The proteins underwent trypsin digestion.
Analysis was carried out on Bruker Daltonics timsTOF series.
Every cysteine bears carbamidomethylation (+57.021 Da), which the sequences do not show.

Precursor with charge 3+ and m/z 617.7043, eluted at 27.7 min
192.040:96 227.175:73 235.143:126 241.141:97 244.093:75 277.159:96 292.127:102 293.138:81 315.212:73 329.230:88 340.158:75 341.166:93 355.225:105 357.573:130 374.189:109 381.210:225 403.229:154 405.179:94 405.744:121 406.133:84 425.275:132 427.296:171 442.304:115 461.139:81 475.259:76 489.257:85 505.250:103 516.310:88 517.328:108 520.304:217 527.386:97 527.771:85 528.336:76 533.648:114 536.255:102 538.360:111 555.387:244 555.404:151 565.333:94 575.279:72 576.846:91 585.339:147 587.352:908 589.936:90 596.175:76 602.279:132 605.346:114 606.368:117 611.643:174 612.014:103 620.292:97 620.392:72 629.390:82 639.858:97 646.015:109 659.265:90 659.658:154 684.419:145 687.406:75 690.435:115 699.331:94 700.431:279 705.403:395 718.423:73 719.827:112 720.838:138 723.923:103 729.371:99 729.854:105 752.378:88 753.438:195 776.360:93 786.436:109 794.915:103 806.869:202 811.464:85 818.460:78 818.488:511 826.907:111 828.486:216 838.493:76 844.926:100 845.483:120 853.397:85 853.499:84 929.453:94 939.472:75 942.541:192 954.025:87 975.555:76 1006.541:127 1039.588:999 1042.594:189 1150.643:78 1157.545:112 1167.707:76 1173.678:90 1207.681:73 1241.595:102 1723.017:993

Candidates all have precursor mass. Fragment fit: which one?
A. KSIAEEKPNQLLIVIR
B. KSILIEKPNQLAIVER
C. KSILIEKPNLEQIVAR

B, peptide KSILIEKPNQLAIVER.

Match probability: 99%
Peak assignments: int IL = 227.18, y3 = 403.23, y7-18(2+) = 405.74, b4-17 = 425.28, b4 = 442.30, y4 = 516.31, y9(2+) = 520.30, b5-17 = 538.36, b5 = 555.39, y5 = 587.35, y11-18(2+) = 639.86, b6 = 684.42, y6 = 700.43, y12(2+) = 705.40, y13-17(2+) = 753.44, y7-17 = 811.46, y14(2+) = 818.49, y7 = 828.49, y15-17(2+) = 853.50, y8 = 942.54, y9 = 1039.59, y10-17 = 1150.64, y10 = 1167.71, y15 = 1723.02